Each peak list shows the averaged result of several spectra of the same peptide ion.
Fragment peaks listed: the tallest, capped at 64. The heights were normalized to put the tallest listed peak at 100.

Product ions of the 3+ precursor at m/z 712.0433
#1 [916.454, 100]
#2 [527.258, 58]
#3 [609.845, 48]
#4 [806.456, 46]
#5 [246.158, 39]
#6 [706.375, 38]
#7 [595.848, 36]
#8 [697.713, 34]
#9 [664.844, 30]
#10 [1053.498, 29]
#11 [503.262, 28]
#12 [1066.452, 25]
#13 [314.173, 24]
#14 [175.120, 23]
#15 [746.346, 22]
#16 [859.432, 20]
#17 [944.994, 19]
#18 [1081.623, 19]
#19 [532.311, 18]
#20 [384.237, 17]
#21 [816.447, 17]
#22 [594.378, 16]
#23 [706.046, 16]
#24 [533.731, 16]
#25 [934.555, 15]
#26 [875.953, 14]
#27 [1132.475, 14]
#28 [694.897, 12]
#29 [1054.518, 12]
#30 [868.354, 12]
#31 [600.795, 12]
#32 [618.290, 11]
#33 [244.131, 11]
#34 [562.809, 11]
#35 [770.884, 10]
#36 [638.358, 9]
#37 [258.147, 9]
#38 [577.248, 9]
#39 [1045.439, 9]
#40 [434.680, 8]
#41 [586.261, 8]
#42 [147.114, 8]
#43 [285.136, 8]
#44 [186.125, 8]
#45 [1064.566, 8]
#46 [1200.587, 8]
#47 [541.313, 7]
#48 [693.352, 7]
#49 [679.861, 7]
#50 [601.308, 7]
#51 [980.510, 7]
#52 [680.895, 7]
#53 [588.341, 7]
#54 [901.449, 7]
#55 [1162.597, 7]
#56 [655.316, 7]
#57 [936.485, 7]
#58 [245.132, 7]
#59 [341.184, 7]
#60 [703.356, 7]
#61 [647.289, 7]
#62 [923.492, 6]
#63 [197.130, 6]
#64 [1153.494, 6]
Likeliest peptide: ALR[Carbamyl]PLPDKFHGLQDQEAR
Estimated probability: 0.99
Next best: none found
Matched intensity: 66%
Cleavages seen: 12 of 17
Source protein: Lysine--tRNA ligase (lysS, P0A8N3)
Peak assignments: 175.12 -> y1+; 244.13 -> internal-DK; 246.16 -> y2+; 285.14 -> internal-FH; 341.18 -> internal-PDK; 384.24 -> b3+; 503.26 -> y4+; 527.26 -> y9++; 532.31 -> b9-H2O++; 541.31 -> b9++; 594.38 -> b5+; 600.80 -> y10++; 609.85 -> b10++; 618.29 -> y5+; 638.36 -> b11++; 664.84 -> y11++; 694.90 -> b12++; 706.05 -> prec-H2O+++; 706.38 -> prec-NH3+++; 746.35 -> y6+; 770.88 -> y13++; 806.46 -> b7+; 816.45 -> b14++; 859.43 -> y7+; 875.95 -> y15++; 916.45 -> y8+; 934.56 -> b8+; 936.49 -> b16-NH3++; 944.99 -> b16++; 980.51 -> b17++; 1081.62 -> b9+; 1200.59 -> y10+

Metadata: organism=Escherichia coli. Method used for fragmentation: HCD.